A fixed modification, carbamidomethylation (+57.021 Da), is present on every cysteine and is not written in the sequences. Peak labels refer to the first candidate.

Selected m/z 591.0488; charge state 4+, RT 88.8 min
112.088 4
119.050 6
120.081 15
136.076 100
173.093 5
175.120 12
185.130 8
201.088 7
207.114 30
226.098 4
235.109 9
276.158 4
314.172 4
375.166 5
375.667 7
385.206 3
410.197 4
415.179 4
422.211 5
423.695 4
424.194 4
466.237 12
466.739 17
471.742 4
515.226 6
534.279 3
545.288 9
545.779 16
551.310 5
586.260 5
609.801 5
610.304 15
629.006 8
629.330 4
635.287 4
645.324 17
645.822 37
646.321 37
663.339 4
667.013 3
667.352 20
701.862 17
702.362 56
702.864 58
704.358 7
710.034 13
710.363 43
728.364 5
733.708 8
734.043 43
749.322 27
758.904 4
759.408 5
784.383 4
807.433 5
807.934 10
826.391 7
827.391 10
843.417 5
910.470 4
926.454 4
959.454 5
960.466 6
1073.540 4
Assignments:
- 112.088: imm. R-17
- 120.081: imm. F
- 136.076: imm. Y
- 173.093: int. AE-28
- 175.120: y1
- 185.130: int. LA
- 201.088: int. AE
- 207.114: a2
- 235.109: b2
- 276.158: y4^2
- 314.172: int. LAE
- 375.166: b6^2
- 415.179: b7-17^2
- 422.211: y6^2
- 423.695: b7^2
- 424.194: b7^2+i
- 471.742: y7^2
- 515.226: int. EDRN
- 534.279: y4-17
- 545.288: y8^2
- 551.310: y4
- 609.801: y9^2
- 635.287: b5
- 645.324: y10^2
- 701.862: y11^2
- 710.363: b12^2
- 749.322: b6
- 826.391: y6-17
- 843.417: y6
- 959.454: b8
Potential peptides:
1) YAEDRNPLLAEFVYEYGRR (high, 99%)
Calculated mass: 2360.1549 Da; Error: +4.7 ppm; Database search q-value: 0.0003; Organism: Pogona vitticeps

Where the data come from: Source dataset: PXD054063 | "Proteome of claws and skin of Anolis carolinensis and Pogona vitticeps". Organisms in this study: Anolis carolinensis and Pogona vitticeps. Experimental condition: material: back skin. The digesting enzyme was trypsin. The measurements used Orbitrap Exploris 480 as the mass spectrometer and HCD for fragmentation.